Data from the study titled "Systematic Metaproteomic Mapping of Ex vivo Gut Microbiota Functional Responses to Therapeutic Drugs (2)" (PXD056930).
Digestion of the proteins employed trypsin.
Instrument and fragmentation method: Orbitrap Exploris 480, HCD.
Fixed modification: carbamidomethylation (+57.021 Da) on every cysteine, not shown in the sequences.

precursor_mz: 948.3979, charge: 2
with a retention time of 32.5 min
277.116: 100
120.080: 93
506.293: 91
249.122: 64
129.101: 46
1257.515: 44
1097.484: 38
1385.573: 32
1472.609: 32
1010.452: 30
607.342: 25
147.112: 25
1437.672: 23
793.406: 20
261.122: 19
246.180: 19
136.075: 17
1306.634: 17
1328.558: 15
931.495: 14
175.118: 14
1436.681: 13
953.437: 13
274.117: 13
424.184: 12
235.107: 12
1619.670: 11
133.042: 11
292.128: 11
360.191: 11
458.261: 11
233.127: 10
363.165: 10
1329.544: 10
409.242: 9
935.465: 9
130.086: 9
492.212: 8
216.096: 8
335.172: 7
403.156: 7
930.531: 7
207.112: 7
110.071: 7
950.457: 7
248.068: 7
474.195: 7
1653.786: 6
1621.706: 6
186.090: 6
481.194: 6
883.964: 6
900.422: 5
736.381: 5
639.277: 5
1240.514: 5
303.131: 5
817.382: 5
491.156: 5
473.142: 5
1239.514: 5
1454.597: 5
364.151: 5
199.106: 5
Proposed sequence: FEFSGACSGCGETPYVK
How sure: 99%
Modifications: only the fixed ones
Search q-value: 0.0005
Residues the ladder does not order: F1-E2
Fragment matches:
120.080	F immonium
129.101	y1-H2O
130.086	y1-NH3
133.042	C(cam) immonium
136.075	Y immonium
147.112	y1
199.106	internal-TP
207.112	internal-FS-CO
216.096	internal-SGA
233.127	internal-PY-CO
235.107	internal-FS
246.180	y2
248.068	internal-CS
249.122	a2
261.122	internal-PY
274.117	internal-FSG-H2O
277.116	b2
292.128	internal-FSG
360.191	internal-PYV
363.165	internal-FSGA
409.242	y3
424.184	b3
506.293	y4
607.342	y5
639.277	b6
736.381	y6
793.406	y7
953.437	y8
1010.452	y9
1097.484	y10
1239.514	y11-H2O
1240.514	y11-H2O M+1
1257.515	y11
1328.558	y12
1385.573	y13
1454.597	y14-H2O
1472.609	y14
1619.670	y15